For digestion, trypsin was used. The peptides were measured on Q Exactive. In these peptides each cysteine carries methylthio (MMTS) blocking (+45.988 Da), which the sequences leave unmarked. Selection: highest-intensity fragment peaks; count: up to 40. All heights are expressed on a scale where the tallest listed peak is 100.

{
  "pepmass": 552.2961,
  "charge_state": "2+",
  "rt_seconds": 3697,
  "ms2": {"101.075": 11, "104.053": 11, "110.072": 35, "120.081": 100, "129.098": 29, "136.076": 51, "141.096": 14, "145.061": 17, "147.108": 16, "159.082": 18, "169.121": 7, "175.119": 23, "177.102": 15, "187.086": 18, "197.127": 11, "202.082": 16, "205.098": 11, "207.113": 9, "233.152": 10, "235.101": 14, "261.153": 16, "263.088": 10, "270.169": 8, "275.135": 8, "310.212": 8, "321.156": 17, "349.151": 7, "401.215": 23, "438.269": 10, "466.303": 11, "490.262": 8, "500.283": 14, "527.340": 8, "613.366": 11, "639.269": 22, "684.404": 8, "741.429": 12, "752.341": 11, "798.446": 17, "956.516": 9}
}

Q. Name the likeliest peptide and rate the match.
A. FGTGGALVPER - very strong

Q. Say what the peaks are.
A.
y1: 175.119
y3: 401.215
y4: 500.283
y5: 613.366
y6: 684.404
y7: 741.429
y8: 798.446
y10: 956.516
b2: 205.098
b2-H2O: 187.086
a2: 177.102
internal LVP: 310.212
F immonium: 120.081

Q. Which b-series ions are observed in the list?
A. b2.

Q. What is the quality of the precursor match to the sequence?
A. Since the calculated m/z is 552.2958, the error works out to +0.5 ppm.

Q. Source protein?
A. Elongin-A (TCEB3, Q5ZID8), residues 697 to 707.